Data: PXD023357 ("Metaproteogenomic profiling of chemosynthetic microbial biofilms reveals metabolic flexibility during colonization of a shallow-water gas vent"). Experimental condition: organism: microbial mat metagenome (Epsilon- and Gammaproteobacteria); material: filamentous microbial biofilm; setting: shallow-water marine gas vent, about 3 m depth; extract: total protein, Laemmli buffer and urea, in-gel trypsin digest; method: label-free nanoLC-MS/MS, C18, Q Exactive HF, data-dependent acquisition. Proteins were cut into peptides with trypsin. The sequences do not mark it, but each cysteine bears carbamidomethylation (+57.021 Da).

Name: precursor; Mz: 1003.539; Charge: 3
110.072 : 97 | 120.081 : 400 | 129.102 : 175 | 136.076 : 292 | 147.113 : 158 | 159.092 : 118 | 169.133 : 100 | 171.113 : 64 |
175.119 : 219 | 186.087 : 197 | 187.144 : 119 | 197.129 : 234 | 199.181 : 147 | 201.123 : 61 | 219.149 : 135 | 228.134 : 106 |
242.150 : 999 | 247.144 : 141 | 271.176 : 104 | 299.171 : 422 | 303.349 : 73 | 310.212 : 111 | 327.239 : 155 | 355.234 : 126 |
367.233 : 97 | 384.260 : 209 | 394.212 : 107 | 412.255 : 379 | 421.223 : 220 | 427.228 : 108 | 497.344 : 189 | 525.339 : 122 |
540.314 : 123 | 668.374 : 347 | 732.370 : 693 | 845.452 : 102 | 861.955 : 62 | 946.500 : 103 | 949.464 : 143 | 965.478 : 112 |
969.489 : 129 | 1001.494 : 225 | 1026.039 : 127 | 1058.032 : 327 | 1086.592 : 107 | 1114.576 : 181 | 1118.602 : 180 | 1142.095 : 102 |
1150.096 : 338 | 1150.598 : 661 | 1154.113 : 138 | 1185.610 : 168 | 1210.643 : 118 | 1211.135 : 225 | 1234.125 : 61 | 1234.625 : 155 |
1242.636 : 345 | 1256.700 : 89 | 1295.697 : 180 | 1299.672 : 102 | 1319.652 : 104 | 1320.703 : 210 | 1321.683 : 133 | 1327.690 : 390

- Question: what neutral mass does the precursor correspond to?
  3007.595 Da [(m/z − 1.00728) × 3].

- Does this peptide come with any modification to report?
  Yes, the peptide has oxidation on M28.

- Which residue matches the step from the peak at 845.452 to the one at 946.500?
  A difference of 101.048 is observed; it matches threonine (T), residue mass 101.048.

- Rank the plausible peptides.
  GALIGINAAILSQTGGNHGIGFTIPVDM[Oxidation]VR, probability 0.99

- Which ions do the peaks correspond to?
  175.12 (y1), 421.22 (y3), 732.37 (y6), 845.45 (y7), 946.50 (y8), 1150.60 (y10), 1320.70 (y12), 1001.49 (y19++), 1058.03 (y20++), 1114.58 (y21++), 1150.10 (y22++), 1185.61 (y23++), 1242.64 (y24++), 1327.69 (y26++), 242.15 (b3), 355.23 (b4), 412.26 (b5), 525.34 (b6), 668.37 (y6-CH4SO), 1086.59 (y10-CH4SO), 1256.70 (y12-CH4SO), 949.46 (y18-NH3++), 969.49 (y19-CH4SO++), 1026.04 (y20-CH4SO++), 1210.64 (y24-CH4SO++), 1234.13 (y24-NH3++), 1295.70 (y26-CH4SO++), 327.24 (a4), 384.26 (a5), 497.34 (a6), 169.13 (int(PV-CO)), 171.11 (int(IG)), 186.09 (int(NA)), 197.13 (int(PV)), 201.12 (int(LS)), 228.13 (int(IN)), 299.17 (int(INA)), 310.21 (int(IPV)), 110.07 (imm(H)), 120.08 (imm(F)), 1211.14 (y24-CH4SO++ isotope), 1234.63 (y24-NH3++ isotope)

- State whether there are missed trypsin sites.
  No missed cleavages.

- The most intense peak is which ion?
  The peak at m/z 242.150 is the ion b3, which here means the first 3 residues (GAL), charge 1+.

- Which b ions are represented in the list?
  b3, b4, b5 and b6.